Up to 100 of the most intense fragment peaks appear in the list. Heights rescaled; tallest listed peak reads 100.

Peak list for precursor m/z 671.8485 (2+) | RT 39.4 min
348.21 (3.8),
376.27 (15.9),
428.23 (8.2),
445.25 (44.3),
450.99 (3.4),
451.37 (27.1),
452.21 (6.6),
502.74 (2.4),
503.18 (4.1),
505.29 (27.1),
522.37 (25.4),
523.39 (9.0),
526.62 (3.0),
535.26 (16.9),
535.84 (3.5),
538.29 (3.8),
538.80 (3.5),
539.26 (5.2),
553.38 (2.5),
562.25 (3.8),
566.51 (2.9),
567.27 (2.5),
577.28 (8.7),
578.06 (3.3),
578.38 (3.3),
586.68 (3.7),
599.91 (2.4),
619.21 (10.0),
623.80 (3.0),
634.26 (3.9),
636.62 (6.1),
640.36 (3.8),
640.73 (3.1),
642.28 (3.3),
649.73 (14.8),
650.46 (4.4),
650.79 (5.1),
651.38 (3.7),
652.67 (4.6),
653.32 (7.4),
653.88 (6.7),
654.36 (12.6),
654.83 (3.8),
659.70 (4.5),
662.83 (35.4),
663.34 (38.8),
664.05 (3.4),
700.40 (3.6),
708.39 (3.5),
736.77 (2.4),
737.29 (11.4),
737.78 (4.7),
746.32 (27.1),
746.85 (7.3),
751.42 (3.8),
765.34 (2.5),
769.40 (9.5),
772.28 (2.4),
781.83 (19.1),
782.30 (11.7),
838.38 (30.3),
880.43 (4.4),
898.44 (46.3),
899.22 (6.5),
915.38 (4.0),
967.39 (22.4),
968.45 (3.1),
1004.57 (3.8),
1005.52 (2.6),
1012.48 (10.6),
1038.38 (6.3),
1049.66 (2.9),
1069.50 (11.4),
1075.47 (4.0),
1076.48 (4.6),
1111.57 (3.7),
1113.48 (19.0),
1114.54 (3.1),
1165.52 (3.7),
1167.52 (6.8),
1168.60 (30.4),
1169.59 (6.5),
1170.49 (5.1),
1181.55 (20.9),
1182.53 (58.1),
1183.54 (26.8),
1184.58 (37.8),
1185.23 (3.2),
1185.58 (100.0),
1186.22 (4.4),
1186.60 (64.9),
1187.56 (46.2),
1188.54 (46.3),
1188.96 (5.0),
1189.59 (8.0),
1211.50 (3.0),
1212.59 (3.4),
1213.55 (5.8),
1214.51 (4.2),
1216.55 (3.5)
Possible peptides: {"[+304.2071]-AEYTENGVR": "99%"}
Molecular formula: C51[13C]7H92N14[15N]2O20; Mass error: -1.9 ppm; Explained intensity: 26%; Bond coverage: 7 of 8; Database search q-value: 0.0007; From protein: Dihydrolipoyl dehydrogenase (KY5_2165, A0A291Q6R6); Location: 239-247; Order taken from the database: Y3-T4
Assignments: 348.21 = a1, 376.27 = b1, 428.23 = y4-NH3, 445.25 = y4, 505.29 = b2, 640.36 = a3, 662.83 = precursor-H2O++, 751.42 = b4-H2O, 769.40 = b4, 838.38 = y7, 880.43 = b5-H2O, 898.44 = b5, 967.39 = y8, 968.45 = y8 iso1, 1012.48 = b6, 1069.50 = b7, 1168.60 = b8, 1169.59 = b8 iso1

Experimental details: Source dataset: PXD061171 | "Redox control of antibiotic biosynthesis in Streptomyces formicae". Sample organism: Streptomyces formicae. Recorded for this sample: material: whole-cell biomass; medium: SFM agar; time: 5 days growth. Proteolysis was carried out with trypsin. Mass spectrometer: Orbitrap Eclipse. Fragmentation method: CID. Expect fragment mass errors of up to 0.5 m/z.